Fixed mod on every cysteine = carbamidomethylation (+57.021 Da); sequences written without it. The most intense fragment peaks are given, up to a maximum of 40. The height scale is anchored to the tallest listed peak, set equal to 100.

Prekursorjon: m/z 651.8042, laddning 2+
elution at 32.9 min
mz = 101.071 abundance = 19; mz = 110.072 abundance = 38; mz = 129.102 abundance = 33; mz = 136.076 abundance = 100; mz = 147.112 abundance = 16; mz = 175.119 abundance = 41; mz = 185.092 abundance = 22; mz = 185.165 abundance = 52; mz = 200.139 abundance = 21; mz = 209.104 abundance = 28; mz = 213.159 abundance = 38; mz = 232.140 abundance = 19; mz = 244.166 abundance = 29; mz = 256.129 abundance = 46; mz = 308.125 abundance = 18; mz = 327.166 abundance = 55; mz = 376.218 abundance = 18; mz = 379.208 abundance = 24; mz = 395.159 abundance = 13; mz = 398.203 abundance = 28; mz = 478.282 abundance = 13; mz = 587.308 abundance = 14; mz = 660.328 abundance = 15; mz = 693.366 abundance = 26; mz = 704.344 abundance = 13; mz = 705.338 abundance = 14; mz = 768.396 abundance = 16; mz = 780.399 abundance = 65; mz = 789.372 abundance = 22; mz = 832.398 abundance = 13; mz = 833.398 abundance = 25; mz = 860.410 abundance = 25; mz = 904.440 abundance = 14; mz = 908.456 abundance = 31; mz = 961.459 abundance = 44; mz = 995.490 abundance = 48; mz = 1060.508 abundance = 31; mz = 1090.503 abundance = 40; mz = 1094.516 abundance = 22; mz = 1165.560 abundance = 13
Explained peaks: 175.119 = y_1, 232.140 = y_2, 379.208 = y_3, 478.282 = y_4, 693.366 = y_6, 780.399 = y_7, 908.456 = y_8, 995.490 = y_9, 308.125 = b_3, 395.159 = b_4, 101.071 = Imm-Q, 136.076 = Imm-Y
Leading candidate: SGYSQSSQVFGR, 0.99
PTMs: none; Chemical formula: C55H83N17O20; Precursor error: -4.7 ppm; Cleavages seen: 8 of 11; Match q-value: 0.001; Observed mass: 1301.594 Da; Specificity: one end was not made by the enzyme

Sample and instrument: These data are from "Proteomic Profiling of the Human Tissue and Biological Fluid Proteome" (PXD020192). Sample from Homo sapiens. Digestion was done with trypsin. Instrument = Q Exactive HF; fragmentation = HCD.